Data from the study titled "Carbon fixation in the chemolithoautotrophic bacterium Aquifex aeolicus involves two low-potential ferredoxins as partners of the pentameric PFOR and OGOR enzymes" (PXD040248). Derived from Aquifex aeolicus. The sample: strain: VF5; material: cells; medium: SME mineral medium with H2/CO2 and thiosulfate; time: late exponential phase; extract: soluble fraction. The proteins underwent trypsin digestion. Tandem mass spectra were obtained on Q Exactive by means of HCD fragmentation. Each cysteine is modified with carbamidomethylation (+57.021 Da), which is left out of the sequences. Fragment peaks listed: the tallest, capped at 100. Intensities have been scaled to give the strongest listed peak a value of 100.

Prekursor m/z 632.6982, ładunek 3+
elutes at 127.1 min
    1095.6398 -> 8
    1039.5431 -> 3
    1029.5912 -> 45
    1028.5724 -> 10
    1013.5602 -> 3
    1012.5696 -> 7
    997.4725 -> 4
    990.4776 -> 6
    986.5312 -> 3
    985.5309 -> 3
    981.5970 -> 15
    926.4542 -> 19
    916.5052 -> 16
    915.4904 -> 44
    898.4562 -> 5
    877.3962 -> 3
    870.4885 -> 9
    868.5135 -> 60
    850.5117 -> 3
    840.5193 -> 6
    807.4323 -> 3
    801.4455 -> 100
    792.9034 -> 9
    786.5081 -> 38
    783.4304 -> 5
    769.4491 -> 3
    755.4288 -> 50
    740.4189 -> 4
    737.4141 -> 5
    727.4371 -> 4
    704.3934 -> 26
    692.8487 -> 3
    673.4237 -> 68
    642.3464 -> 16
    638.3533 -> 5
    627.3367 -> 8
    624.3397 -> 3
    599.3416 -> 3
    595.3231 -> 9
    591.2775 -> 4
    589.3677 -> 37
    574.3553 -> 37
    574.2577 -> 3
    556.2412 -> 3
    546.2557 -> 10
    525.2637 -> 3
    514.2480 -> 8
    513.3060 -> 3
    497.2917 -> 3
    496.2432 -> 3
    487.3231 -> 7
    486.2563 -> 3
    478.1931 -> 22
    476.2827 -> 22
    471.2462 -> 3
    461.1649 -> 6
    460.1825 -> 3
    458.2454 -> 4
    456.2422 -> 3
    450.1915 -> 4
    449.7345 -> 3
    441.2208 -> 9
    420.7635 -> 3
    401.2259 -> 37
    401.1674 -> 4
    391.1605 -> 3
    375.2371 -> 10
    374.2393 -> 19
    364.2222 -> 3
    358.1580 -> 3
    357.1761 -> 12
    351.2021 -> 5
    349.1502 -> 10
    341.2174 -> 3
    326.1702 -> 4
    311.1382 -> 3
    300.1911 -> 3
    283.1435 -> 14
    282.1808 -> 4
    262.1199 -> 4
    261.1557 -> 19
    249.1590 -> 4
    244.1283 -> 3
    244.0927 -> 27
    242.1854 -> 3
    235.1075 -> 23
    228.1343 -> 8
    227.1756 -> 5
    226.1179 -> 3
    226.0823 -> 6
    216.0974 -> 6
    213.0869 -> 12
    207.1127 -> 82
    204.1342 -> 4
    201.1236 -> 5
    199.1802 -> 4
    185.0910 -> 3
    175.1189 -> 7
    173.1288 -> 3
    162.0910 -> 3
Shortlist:
* LKGVDEILINPDITSIR (99%)
Theoretical neutral mass: 1895.0728 Da; Matched intensity: 43%; Measured neutral mass: 1895.073 Da; Order not fixed by the main ion series: L1-K2, G3-D5, S15-I16
Assigned peaks: {"175.1189": "y1", "242.1854": "b2", "282.1808": "b3-NH3", "326.1702": "int PDI", "341.2174": "int LIN", "358.1580": "int DEI", "375.2371": "y3", "401.1674": "int GVDE", "401.2259": "y7^2", "449.7345": "y8-NH3^2", "458.2454": "y8^2", "471.2462": "int DEIL", "476.2827": "y4", "513.3060": "b5", "514.2480": "int PDITS", "589.3677": "y5", "624.3397": "b6-H2O", "627.3367": "int PDITSI", "642.3464": "b6", "704.3934": "y6", "727.4371": "a7", "737.4141": "b7-H2O", "755.4288": "b7", "783.4304": "y7-H2O", "801.4455": "y7", "840.5193": "a8", "868.5135": "b8", "898.4562": "y8-NH3", "915.4904": "y8", "981.5970": "b9", "1028.5724": "y9", "1095.6398": "b10"}
Further peaks fit a co-eluting peptide: SFNEIVSILNK/2 at m/z 632.35, with b2 235.1075, y2 261.1557, b3 349.1502, y3 374.2393, b4 478.1931, y4 487.3231, y5 574.3553, b5 591.2775, y6 673.4237, y7 786.5081, y9 1029.5912